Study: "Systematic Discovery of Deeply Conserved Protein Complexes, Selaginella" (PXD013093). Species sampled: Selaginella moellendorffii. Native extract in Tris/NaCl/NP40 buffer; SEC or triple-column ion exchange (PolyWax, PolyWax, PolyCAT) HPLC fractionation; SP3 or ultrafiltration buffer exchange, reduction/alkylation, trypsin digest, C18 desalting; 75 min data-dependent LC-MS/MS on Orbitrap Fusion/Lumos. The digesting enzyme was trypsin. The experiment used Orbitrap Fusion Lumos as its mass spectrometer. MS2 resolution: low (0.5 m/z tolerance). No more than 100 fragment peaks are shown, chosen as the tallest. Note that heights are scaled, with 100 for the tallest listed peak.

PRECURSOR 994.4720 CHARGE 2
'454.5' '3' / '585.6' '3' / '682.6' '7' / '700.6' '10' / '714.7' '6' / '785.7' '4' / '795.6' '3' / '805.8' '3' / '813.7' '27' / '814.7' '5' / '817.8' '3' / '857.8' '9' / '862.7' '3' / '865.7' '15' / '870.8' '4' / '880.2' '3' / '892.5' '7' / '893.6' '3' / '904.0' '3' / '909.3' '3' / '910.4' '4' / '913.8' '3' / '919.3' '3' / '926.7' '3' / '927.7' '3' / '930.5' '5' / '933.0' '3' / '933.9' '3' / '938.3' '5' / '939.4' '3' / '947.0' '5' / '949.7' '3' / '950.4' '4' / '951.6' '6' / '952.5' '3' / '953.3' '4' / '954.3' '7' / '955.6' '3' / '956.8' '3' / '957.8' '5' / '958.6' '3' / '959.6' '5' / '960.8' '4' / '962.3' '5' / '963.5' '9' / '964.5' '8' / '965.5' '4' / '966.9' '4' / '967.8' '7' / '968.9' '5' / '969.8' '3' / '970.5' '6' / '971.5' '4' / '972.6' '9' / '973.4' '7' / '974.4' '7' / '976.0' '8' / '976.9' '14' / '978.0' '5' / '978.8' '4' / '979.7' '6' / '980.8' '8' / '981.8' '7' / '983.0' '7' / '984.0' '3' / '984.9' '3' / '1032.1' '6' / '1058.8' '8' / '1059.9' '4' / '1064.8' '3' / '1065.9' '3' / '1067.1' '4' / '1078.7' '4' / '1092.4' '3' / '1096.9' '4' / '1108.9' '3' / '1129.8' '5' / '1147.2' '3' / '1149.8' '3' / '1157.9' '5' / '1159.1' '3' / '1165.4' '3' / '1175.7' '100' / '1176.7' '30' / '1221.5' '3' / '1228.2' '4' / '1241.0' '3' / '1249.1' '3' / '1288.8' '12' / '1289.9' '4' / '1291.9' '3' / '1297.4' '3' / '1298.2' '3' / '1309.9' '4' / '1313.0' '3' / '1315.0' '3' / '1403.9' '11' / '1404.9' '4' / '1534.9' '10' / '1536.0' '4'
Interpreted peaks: 454.5 b5; 585.6 b6; 682.6 b7-18; 700.6 b7; 785.7 a8; 795.6 b8-18; 813.7 b8; 814.7 b8 M+1; 892.5 y7; 893.6 y7 M+1; 963.5 y8; 1175.7 y10; 1176.7 y10 M+1; 1288.8 y11; 1289.9 y11 M+1; 1313.0 b13; 1403.9 y12; 1404.9 y12 M+1; 1534.9 y13; 1536.0 y13 M+1
Suggested sequence: AVLAVMDIPDASEEEQDR (almost certain, 99%)
Modified residues: none; Theoretical neutral mass: 1986.9204 Da; Backbone bonds with an ion: 7 of 17; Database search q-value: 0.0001; Observed mass: 1986.929 Da; Order not shown by the fragments: A1-V5, P9-D10, S12-E13, E14-R18